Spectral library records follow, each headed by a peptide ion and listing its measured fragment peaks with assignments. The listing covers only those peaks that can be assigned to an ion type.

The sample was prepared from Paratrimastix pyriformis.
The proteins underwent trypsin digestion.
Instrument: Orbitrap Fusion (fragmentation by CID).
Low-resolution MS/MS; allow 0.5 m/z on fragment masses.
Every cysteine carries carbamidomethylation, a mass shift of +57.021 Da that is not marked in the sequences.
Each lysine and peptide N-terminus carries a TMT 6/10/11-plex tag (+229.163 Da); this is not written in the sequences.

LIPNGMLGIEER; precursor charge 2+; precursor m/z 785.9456
304.23 8 y2
315.32 8 a1
343.31 26 b1
428.36 6 a2
456.37 37 b2
603.33 2 y5
777.19 12 precursor-H2O++
855.46 3 b6
904.53 3 y8
968.57 4 b7
1025.68 4 b8
1098.54 3 y10-NH3
1115.69 100 y10
1138.78 5 b9
1228.84 18 y11
1267.90 14 b10
1397.04 7 b11
Est. probability: 0.99

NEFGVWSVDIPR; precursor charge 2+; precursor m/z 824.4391
272.23 5 y2
344.29 5 b1
385.29 50 y3
445.42 4 a2
473.25 16 b2
599.32 5 y5
620.32 7 b3
677.23 10 b4
686.37 11 y6
748.40 8 a5
776.44 25 b5
815.67 30 precursor-H2O++
872.54 14 y7
962.50 12 b6
1028.53 12 y9
1175.83 22 y10
1263.77 100 b9
1264.60 7 b9 M+1
1304.76 7 y11
Est. probability: 0.99